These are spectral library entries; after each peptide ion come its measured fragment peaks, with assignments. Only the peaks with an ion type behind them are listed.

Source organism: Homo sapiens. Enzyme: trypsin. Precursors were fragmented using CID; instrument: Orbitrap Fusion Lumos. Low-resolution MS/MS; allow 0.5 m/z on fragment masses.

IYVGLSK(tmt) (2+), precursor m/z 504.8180
249.13 22 a2
277.14 38 b2
357.80 8 y5-H2O^2
366.77 62 y5^2
376.19 59 b3 or y1
405.21 4 a4
433.17 12 b4
434.25 2 b4 iso1
445.22 3 y2-H2O
448.43 12 y6^2
463.25 100 y2
464.27 16 y2 iso1
495.83 24 parent-H2O^2
518.28 12 a5
546.25 51 b5
547.21 13 b5 iso1
576.38 15 y3
577.43 3 y3 iso1
605.37 3 a6
615.29 12 b6-H2O
616.30 2 b6-H2O iso1
633.37 73 y4
634.32 17 y4 iso1
732.45 52 y5
733.43 12 y5 iso1
Estimated probability: 99%

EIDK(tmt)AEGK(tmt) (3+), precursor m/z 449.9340
215.04 5 a2
243.13 4 b2
308.28 9 y4-H2O^2
317.35 14 y4^2
330.20 6 a3
340.09 13 b3-H2O
349.24 38 b4-H2O^2
376.07 20 y1
377.05 3 y1 iso1
384.80 40 b5-H2O^2
393.73 28 b5^2
433.26 100 y2
434.20 27 y2 iso1
458.39 9 b6^2
486.86 13 b7^2 or y5-H2O^2
553.42 23 y6^2
562.34 50 y3
563.26 8 y3 iso1
633.29 18 y4
634.30 4 y4 iso1
697.38 40 b4-H2O
698.38 14 b4-H2O iso1
715.37 6 b4
Estimated probability: 99%